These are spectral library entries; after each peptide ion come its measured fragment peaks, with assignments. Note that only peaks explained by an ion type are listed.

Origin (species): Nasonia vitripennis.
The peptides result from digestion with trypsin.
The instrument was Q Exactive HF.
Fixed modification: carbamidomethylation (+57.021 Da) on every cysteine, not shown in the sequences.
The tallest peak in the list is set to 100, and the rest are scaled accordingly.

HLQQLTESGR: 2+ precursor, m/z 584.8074
84.045 12 immonium E-H2O
86.097 29 immonium L/I
102.055 21 immonium E
110.071 100 immonium H
175.118 19 y1
223.155 98 a2
251.150 97 b2
319.172 14 y3
361.198 21 b6++
662.345 14 y6
790.403 30 y7
901.443 14 y8-NH3
918.465 76 y8
920.450 13 b8-NH3
1031.543 26 y9
P(correct): 0.99